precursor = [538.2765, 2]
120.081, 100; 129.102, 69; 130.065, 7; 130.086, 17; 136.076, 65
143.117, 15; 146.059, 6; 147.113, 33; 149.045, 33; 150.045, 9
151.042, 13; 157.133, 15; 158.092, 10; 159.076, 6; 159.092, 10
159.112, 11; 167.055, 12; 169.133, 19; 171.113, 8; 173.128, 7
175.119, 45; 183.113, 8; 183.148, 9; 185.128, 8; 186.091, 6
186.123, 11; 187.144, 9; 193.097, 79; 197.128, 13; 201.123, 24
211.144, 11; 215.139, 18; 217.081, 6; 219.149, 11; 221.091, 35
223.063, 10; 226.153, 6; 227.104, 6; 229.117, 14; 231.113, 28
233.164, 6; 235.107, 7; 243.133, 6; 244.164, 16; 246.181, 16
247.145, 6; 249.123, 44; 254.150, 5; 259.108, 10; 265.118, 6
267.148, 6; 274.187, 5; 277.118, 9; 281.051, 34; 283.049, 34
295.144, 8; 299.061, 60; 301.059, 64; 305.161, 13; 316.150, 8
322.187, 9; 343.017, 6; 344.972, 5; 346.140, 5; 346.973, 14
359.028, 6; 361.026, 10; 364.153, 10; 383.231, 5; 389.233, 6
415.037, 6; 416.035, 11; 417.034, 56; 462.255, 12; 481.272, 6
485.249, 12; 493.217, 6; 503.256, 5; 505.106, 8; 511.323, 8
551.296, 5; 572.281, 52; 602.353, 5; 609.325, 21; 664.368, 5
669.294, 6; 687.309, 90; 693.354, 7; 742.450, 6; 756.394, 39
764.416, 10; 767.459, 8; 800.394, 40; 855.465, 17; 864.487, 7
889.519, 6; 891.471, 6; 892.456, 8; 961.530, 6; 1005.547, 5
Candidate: GYVFFSEVK (99%)
Monoisotopic mass: 1074.5386 Da
Mass error: -0.1 ppm
Share of listed intensity explained: 30%
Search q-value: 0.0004
Protein match: Tetrapyrrole-binding protein, chloroplastic (GUN4, Q9LX31)
Protein positions: 116-124
Matched peaks: 120.081 F immonium, 129.102 y1-H2O, 130.086 y1-NH3, 136.076 Y immonium, 147.113 y1, 193.097 a2, 221.091 b2, 246.181 y2, 316.150 internal SEV, 346.140 internal FSE-H2O, 364.153 internal FSE, 462.255 y4, 609.325 y5, 756.394 y6, 855.465 y7
Apparently also in the isolation window: EFIDSYFR (2+, m/z 538.76): 175.119 y1, 277.118 b2, 322.187 y2, 485.249 y3, 572.281 y4, 687.309 y5, 800.394 y6

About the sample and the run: The origin of the sample is Arabidopsis thaliana. The proteins underwent trypsin digestion. MS/MS on Orbitrap Exploris 480, fragmentation by HCD.